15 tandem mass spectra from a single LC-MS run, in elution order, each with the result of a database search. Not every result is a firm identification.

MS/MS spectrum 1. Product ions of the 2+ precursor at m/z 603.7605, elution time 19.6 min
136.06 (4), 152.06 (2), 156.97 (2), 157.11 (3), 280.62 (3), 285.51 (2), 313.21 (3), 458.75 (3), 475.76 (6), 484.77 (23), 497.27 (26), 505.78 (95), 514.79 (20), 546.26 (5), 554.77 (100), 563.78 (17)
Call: unknown

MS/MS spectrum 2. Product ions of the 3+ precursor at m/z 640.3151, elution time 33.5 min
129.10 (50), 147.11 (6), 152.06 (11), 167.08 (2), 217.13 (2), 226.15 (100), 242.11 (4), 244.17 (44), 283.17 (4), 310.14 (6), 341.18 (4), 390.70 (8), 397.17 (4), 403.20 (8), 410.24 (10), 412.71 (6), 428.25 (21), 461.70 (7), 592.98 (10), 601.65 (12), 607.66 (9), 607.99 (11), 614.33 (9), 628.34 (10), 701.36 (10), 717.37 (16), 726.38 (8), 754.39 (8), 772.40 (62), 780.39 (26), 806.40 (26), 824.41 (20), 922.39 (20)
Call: none found

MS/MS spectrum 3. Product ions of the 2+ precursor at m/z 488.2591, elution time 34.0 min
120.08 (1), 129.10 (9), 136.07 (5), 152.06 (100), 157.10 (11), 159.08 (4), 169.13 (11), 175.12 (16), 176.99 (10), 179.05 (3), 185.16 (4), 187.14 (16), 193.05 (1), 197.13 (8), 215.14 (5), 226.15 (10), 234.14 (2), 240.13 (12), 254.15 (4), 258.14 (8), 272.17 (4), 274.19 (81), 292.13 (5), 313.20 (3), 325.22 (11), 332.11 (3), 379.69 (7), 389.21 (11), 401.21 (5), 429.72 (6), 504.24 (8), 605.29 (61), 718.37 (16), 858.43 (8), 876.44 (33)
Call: not identified

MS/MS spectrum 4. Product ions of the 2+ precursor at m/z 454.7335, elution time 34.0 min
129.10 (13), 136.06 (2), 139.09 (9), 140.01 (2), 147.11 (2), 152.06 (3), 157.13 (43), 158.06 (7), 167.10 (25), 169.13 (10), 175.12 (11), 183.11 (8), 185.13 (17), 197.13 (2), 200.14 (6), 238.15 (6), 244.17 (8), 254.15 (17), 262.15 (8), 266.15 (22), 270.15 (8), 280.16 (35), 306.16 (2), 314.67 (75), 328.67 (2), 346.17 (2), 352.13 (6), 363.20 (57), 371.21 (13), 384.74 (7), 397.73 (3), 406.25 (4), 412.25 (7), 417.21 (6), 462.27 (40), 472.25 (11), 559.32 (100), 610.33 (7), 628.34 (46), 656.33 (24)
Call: not identified

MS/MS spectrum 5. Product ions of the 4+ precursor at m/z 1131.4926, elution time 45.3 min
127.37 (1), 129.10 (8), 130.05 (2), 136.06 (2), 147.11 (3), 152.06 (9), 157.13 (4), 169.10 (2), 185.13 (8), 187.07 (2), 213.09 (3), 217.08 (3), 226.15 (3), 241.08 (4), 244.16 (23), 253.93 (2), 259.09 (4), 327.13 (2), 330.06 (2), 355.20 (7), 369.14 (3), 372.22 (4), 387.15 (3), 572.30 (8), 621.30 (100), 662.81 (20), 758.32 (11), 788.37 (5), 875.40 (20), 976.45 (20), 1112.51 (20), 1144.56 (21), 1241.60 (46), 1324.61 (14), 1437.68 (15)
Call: no reliable match

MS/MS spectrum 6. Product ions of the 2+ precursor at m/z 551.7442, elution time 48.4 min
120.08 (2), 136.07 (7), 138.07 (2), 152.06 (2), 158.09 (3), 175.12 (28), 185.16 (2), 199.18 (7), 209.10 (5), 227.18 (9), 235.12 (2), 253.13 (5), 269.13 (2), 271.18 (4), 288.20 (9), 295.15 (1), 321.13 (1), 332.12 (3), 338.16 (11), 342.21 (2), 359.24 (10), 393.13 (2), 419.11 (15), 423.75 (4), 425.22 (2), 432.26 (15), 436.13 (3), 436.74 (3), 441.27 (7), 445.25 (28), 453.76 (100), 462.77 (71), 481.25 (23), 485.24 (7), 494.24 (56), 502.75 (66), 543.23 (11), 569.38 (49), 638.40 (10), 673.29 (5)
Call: not identified

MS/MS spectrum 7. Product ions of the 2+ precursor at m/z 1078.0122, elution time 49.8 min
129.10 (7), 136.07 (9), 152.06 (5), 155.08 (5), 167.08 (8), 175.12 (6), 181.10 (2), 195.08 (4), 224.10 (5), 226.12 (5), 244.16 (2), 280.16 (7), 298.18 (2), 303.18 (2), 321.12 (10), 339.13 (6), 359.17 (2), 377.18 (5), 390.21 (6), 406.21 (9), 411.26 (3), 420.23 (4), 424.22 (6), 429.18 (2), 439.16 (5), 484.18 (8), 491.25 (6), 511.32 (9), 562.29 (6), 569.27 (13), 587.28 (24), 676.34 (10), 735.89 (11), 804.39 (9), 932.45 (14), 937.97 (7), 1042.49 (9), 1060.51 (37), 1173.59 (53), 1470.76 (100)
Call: LS(+79.97)PGSYPTVIQQQNATSQR - probable, 85%; or LSPGS(+79.97)YPTVIQQQNATSQR - outside chance, 15%
The doubt is over which residue is modified.
Elemental formula: C88H144N27O34P; Precursor error: -0.4 ppm; Explained intensity: 73%; From protein: Nuclear factor of activated T-cells, cytoplasmic 2 (NFATC2, Q13469)
Peak assignments (first sequence):
* 155.08 = internal PG
* 175.12 = y1
* 280.16 = b3-H3PO4
* 298.18 = internal PTV
* 303.18 = y2
* 390.21 = y3
* 411.26 = internal PTVI
* 424.22 = b5-H3PO4
* 491.25 = y4
* 562.29 = y5
* 587.28 = b6-H3PO4
* 676.34 = y6
* 735.89 = y13(2+)
* 804.39 = y7
* 932.45 = y8
* 937.97 = y17(2+)
* 1042.49 = y9-H2O
* 1060.51 = y9
* 1173.59 = y10
* 1470.76 = y13

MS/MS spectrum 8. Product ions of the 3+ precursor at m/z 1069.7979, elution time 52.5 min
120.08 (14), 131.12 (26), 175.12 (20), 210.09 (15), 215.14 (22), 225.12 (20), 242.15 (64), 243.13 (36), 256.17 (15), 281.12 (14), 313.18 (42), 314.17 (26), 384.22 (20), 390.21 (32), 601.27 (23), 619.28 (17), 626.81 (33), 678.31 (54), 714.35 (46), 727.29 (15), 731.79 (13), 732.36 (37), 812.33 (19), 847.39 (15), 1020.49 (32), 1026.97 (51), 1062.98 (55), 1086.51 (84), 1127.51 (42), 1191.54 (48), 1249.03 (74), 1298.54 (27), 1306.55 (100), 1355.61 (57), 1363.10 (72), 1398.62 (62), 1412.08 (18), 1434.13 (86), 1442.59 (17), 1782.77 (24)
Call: unassigned

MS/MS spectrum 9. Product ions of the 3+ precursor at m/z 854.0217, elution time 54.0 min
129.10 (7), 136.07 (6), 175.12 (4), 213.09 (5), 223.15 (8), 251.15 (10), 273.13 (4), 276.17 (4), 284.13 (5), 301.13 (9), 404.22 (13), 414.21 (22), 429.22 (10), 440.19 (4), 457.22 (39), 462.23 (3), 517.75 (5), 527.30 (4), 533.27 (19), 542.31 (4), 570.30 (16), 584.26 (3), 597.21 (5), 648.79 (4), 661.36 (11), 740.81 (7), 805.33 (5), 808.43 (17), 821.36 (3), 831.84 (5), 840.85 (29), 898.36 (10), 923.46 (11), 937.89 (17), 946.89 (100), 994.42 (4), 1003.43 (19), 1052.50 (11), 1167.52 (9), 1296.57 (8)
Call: no confident match

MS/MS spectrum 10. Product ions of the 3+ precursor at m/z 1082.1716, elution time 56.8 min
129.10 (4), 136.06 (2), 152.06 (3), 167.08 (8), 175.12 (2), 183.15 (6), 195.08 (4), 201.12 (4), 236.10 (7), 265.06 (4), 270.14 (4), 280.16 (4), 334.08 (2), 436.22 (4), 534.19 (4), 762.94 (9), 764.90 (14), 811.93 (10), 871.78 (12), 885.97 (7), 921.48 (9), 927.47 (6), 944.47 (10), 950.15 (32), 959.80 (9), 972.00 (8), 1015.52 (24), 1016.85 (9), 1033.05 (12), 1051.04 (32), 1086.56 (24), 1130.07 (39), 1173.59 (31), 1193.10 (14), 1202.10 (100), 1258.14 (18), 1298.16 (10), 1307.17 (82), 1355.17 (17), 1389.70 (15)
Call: SLS(+79.97)PS(+79.97)PLGSSAASTALERPSFLSQTGHGVSR - probable, 85%; or something unlisted - outside chance, 15%
Elemental formula: C131H216N40O52P2; Precursor error: -1.0 ppm; Explained intensity: 68%; From protein: F-BAR domain only protein 1 (FCHO1, O14526)
Peak assignments:
* 175.12 = y1
* 201.12 = b2
* 265.06 = internal S(+79.97)P
* 270.14 = b3-H3PO4
* 534.19 = b5-H3PO4
* 764.90 = y14(2+)
* 885.97 = y16(2+)
* 921.48 = y17(2+)
* 959.80 = y28(3+)
* 972.00 = y18(2+)
* 1015.52 = y19(2+)
* 1051.04 = y20(2+)
* 1086.56 = y21(2+)
* 1130.07 = y22(2+)
* 1173.59 = y23(2+)
* 1193.10 = y24-H2O(2+)
* 1202.10 = y24(2+)
* 1298.16 = y26-H2O(2+)
* 1307.17 = y26(2+)

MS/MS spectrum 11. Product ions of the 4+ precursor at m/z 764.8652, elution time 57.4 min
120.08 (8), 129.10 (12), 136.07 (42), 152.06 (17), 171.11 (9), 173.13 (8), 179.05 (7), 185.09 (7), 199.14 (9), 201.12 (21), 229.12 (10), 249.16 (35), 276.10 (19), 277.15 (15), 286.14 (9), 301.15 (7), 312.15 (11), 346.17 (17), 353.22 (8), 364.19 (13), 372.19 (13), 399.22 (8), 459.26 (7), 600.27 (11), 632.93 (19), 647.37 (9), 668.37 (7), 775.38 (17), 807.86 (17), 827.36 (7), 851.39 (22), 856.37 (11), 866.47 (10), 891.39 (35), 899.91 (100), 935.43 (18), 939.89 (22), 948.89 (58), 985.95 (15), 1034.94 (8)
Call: LYSLLGIDLTAPSNNSSPRDS(+79.97)PC(+57.02)KENK - uncertain, 45%; or LYSLLGIDLTAPSNNSS(+79.97)PRDSPC(+57.02)KENK - outside chance, 30%; or LYSLLGIDLTAPSNNS(+79.97)SPRDSPC(+57.02)KENK - outside chance, 15%
The doubt is over which residue is modified.
From protein: Protein strawberry notch homolog 1 (SBNO1, A3KN83)
Peak assignments (first sequence):
* 129.10 = y1-H2O
* 171.11 = internal LG
* 173.13 = internal SL-CO
* 185.09 = internal PS
* 201.12 = internal SL
* 229.12 = internal ID
* 249.16 = a2
* 277.15 = b2
* 286.14 = internal GID
* 346.17 = b3-H2O
* 364.19 = b3
* 372.19 = y3-H2O
* 399.22 = internal LGID
* 459.26 = b4-H2O
* 632.93 = y16(3+)
* 647.37 = b6
* 775.38 = y6
* 807.86 = y14-H3PO4(2+)
* 851.39 = y15-H3PO4(2+)
* 899.91 = y16-H3PO4(2+)
* 935.43 = y17-H3PO4(2+)
* 939.89 = y16-H2O(2+)
* 948.89 = y16(2+)
* 985.95 = y18-H3PO4(2+)
* 1034.94 = y18(2+)

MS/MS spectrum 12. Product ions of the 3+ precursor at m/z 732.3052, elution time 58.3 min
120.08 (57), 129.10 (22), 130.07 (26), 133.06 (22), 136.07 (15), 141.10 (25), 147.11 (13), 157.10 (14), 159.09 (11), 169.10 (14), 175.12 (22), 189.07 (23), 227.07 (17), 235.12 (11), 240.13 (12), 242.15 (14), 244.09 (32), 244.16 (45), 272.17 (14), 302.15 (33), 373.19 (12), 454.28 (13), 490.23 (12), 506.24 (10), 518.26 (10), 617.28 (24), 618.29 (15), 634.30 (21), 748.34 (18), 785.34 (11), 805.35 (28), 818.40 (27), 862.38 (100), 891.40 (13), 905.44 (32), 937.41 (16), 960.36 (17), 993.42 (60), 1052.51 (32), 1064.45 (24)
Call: S(+79.97)VASNQSEMEFSSLQDMPK - probable, 90%
Elemental formula: C87H140N23O37PS2; Precursor error: -1.0 ppm; Explained intensity: 31%; From protein: Cell cycle and apoptosis regulator protein 2 (CCAR2, Q8N163)
Peak assignments:
* 120.08 = imm F
* 129.10 = y1-H2O
* 147.11 = y1
* 169.10 = b2-H3PO4
* 240.13 = b3-H3PO4
* 244.16 = y2
* 490.23 = y4
* 618.29 = y5
* 785.34 = b8-H3PO4
* 818.40 = y7
* 905.44 = y8
* 1052.51 = y9

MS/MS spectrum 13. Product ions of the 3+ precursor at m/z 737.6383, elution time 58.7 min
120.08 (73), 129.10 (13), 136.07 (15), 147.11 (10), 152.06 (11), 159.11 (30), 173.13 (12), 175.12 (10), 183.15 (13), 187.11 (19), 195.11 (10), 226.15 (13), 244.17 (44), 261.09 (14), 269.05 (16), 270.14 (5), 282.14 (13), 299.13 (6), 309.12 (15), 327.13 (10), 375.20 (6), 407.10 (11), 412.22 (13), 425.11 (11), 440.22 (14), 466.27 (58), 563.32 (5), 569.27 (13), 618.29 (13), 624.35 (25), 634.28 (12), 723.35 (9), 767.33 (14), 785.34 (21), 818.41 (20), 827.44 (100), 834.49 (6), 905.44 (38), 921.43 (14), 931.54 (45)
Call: SVAS(+79.97)NQSEM(+15.99)EFSSLQDMPK - favoured, 80%; or SVASNQS(+79.97)EM(+15.99)EFSSLQDMPK - outside chance, 10%; or S(+79.97)VASNQSEM(+15.99)EFSSLQDMPK - outside chance, 5%
The doubt is over which residue is modified.
From protein: Cell cycle and apoptosis regulator protein 2 (CCAR2, Q8N163)
Peak assignments (first sequence):
* 120.08 = imm F
* 129.10 = y1-H2O
* 147.11 = y1
* 159.11 = a2
* 187.11 = b2
* 226.15 = y2-H2O
* 244.17 = y2
* 375.20 = y3
* 569.27 = b6-H3PO4
* 618.29 = y5
* 785.34 = b8-H3PO4
* 818.41 = y7
* 905.44 = y8

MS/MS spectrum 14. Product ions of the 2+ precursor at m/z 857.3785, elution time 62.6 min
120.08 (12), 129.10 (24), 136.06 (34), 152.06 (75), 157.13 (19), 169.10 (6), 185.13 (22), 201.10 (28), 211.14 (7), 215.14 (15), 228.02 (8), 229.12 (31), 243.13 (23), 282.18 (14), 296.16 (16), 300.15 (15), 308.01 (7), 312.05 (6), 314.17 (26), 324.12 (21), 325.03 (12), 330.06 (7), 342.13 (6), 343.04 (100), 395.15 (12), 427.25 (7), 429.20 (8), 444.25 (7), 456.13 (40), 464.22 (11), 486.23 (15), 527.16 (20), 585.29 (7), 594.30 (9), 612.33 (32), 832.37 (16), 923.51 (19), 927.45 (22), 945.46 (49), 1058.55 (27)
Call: unidentified

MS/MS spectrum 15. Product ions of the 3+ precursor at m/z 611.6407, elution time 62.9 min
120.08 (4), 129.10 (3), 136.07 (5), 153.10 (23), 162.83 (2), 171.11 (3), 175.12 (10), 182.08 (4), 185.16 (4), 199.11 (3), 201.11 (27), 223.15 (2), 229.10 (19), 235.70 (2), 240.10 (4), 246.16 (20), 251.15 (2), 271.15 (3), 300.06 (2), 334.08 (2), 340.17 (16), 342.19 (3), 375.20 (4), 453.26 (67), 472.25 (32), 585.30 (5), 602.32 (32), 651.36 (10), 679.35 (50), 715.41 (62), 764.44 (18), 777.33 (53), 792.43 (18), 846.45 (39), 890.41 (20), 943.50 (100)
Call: no confident match

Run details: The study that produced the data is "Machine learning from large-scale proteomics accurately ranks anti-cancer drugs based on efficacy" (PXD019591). This sample is of Homo sapiens origin. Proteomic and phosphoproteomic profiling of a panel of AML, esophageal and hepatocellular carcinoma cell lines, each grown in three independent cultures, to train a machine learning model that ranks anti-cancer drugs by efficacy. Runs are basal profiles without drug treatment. Sample details: material: cancer cell line. Enzyme: trypsin. MS/MS acquired on Q Exactive Plus.